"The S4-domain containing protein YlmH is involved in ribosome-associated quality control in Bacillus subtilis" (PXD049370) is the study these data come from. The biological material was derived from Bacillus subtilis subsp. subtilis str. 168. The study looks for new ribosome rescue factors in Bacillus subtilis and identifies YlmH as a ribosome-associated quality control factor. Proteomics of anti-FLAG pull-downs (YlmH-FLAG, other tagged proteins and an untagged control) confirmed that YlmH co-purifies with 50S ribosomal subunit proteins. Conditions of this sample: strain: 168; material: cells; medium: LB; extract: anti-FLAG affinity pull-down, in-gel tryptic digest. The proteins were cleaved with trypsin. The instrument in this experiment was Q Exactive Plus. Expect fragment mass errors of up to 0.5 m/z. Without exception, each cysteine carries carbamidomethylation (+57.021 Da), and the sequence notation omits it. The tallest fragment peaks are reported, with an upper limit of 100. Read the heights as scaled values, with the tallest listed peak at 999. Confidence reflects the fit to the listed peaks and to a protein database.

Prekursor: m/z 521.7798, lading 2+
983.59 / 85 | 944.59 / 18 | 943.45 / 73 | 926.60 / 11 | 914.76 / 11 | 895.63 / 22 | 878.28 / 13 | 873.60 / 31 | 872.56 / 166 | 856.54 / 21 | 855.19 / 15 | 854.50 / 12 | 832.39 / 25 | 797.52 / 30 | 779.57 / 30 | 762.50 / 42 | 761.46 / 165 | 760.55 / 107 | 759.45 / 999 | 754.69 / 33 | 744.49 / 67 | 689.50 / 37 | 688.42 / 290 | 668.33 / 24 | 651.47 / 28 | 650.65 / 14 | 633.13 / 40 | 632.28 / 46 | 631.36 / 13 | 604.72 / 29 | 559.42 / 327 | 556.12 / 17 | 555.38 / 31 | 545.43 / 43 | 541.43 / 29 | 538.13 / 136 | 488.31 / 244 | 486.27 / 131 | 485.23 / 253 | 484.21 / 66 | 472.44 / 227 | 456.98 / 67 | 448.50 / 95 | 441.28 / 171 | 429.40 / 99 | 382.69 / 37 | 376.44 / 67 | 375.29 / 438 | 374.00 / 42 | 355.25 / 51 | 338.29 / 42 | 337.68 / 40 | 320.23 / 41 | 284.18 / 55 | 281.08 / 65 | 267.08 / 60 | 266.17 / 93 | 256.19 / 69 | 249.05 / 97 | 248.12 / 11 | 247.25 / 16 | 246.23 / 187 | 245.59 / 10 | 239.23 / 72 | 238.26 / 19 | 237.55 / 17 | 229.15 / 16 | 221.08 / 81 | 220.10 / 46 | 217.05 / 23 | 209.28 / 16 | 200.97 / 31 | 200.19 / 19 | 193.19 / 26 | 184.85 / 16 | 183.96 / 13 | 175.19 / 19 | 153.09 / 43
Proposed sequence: KEEPALEAR - good, 90%; else KEPEALEAR - speculative, 10%
PTMs: none; Calculated mass: 1041.5455 Da; Mass error: -0.4 ppm; Bonds covered: 4 of 8; From protein: Spore coat protein O (cotO, O31622); Measured neutral mass: 1041.545 Da; Order not fixed by the main ion series: K1-P4, A8-R9
Matched peaks under the best match: y3 at 375.29 | y5 at 559.42 | y4 at 488.31 | y2 at 246.23 | y3 isotope at 376.44 | b4 at 484.21 | b5 at 555.38 | b7 at 797.52 | b7-H2O at 779.57 | y5-H2O at 541.43 | b6-NH3 at 651.47 | b6 at 668.33